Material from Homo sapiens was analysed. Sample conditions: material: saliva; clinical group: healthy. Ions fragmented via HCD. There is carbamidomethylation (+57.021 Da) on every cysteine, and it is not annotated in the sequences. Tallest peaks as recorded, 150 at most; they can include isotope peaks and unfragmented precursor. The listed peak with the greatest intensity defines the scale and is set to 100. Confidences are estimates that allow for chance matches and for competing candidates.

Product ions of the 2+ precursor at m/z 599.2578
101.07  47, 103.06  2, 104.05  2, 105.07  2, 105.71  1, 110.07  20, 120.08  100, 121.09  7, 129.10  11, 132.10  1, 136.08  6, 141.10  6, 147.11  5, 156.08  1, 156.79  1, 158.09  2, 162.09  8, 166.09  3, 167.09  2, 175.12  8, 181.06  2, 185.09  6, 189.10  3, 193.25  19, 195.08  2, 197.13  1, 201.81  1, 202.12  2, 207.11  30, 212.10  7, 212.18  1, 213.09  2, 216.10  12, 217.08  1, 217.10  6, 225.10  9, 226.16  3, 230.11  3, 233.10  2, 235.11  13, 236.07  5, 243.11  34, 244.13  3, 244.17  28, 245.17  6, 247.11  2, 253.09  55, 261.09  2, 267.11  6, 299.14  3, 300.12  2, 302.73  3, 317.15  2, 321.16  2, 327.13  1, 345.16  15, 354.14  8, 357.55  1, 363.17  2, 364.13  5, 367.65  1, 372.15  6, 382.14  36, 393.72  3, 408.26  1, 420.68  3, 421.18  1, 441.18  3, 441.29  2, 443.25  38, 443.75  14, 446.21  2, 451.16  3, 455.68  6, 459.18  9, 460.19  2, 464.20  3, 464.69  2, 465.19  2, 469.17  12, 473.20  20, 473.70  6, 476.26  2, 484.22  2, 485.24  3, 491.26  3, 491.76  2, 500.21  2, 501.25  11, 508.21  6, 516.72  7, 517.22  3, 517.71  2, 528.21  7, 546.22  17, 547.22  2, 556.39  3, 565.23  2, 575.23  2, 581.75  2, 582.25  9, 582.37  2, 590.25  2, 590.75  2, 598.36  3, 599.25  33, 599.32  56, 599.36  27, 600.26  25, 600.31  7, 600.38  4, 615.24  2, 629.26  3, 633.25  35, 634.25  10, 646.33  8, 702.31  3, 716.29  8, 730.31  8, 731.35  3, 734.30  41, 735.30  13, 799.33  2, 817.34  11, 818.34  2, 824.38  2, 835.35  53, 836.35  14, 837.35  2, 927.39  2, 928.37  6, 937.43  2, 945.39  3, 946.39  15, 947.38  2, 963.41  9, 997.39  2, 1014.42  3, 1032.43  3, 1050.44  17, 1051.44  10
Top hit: FSQTTSSSQ(+0.98)HS
Conf.: high, 99%
Not ruled out: none found
Chemical formula: C48H72N14O22; Calculated mass: 1196.4946 Da; Mass error: +5.4 ppm; Bonds covered: 9 of 10; Residues the ladder does not order: H10-S11
Labelled peaks:
- y2+, 243.11
- y3+, 372.15
- y4+, 459.18
- y5+, 546.22
- y6+, 633.25
- y7+, 734.30
- y7++, 367.65
- y8+, 835.35
- y9+, 963.41
- y10+, 1050.44
- b2+, 235.11
- b3+, 363.17
- y2-H2O+, 225.10
- y3-H2O+, 354.14
- y4-H2O+, 441.18
- y5-H2O+, 528.21
- y6-H2O+, 615.24
- y7-H2O+, 716.29
- y8-H2O+, 817.34
- y9-H2O+, 945.39
- y9-NH3+, 946.39
- y9-H2O++, 473.20
- y10-H2O+, 1032.43
- y10-H2O++, 516.72
- b2-H2O+, 217.10
- b3-H2O+, 345.16
- b4-H2O+, 446.21
- a2+, 207.11
- p-H2O++, 590.25
- internal QT-CO, 202.12
- internal QT-H2O, 212.10
- internal SQ, 216.10
- internal SQ(+0.98), 217.08
- internal QT, 230.11
- internal Q(+0.98)H, 267.11
- internal SQT-H2O, 299.14
- internal SQT, 317.15
- immonium Q, 101.07
- immonium H, 110.07
- immonium F, 120.08
- immonium F 13C, 121.09
- y4+ 13C, 460.19
- y9-H2O++ 13C, 473.70
- y10-H2O++ 13C, 517.22
- y5+ 13C, 547.22
- p-H2O++ 13C, 590.75
- y6+ 13C, 634.25
- y7+ 13C, 735.30
- y8-H2O+ 13C, 818.34
- y8+ 13C, 836.35
- y8+ 13C2, 837.35
- y10+ 13C, 1051.44